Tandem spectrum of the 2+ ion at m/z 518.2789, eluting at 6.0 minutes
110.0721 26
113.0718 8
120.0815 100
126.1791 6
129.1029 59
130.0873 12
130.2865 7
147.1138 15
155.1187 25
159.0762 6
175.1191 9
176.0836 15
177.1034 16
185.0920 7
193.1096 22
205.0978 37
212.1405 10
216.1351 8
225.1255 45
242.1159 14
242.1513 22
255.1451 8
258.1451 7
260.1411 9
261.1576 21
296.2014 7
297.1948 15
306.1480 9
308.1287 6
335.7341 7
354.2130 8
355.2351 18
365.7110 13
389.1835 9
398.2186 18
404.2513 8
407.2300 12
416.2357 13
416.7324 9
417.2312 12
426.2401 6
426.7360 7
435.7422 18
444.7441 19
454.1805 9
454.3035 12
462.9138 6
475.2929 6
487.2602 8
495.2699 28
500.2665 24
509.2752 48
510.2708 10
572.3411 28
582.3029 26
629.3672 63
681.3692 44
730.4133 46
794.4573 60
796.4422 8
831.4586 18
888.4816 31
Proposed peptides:
- FGTTGPAKEK	near certain, 99%
Chemical formula: C46H74N12O15; Calculated mass: 1034.5397 Da; Precursor error: +3.5 ppm; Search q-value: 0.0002; Precursor neutral mass: 1034.543 Da; Order taken from the database: K8-E9
Peak labels: y_1 +K (147.1138) | y_3 +KE (404.2513) | y_4 +A (475.2929) | y_5 +P (572.3411) | y_6 +G (629.3672) | y_7 +T (730.4133) | y_7^2 (365.7110) | y_8 +T (831.4586) | y_8^2 (416.2357) | y_9 +G (888.4816) | y_9^2 (444.7441) | b_2 +FG (205.0978) | b_3 +T (306.1480) | y_1-18 (129.1029) | y_1-17 (130.0873) | y_2-18 (258.1451) | y_8-18^2 (407.2300) | y_9-18^2 (435.7422) | b_4-18 (389.1835) | a_2 (177.1034) | precursor-18^2 (509.2752) | internal GT (159.0762) | internal PAK (297.1948) | internal GPAK (354.2130) | internal PAKE (426.2401) | imm(F) (120.0815)

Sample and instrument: Origin (species): Acididesulfobacillus acetoxydans. Recorded for this sample: strain: DSM 29876; material: cells; medium: anoxic basal medium with glycerol and yeast extract; time: mid-exponential phase; treatment: sulfate as electron acceptor (20 mM sulfate). Digestion protease: trypsin. The spectra come from Orbitrap Exploris 480, and fragmentation was by HCD.